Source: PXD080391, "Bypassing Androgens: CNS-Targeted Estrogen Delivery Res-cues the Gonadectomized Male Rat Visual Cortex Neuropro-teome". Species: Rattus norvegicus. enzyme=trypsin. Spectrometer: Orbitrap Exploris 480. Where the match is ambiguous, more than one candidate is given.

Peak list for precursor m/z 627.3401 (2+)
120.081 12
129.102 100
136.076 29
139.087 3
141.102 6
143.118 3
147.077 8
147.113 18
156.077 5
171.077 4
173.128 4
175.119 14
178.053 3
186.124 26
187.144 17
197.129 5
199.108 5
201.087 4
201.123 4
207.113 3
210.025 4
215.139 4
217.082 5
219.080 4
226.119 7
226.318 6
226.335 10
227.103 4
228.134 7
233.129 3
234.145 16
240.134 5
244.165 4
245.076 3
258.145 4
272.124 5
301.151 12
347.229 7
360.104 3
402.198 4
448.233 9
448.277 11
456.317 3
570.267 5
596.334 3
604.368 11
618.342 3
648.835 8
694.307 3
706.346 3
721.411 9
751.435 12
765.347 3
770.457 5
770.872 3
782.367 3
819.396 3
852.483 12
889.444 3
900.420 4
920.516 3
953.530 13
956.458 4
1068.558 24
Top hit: GKDTTFGVTLSK
Reliability: 0.99
PTMs: none; Molecular formula: C55H92N14O19; Theoretical neutral mass: 1252.6663 Da; Intensity explained: 53%; Precursor neutral mass: 1252.666 Da; Order not shown by the fragments: G1-K2, G7-V8
Annotated peaks:
* 120.081 = imm(F)
* 129.102 = y1-H2O
* 147.113 = y1
* 186.124 = b2
* 234.145 = y2
* 240.134 = internal GVT-H2O
* 258.145 = internal GVT
* 301.151 = b3
* 347.229 = y3
* 402.198 = b4
* 448.277 = y4
* 604.368 = y6
* 618.342 = precursor-H2O²⁺
* 751.435 = y7
* 852.483 = y8
* 889.444 = b9-H2O
* 953.530 = y9
* 1068.558 = y10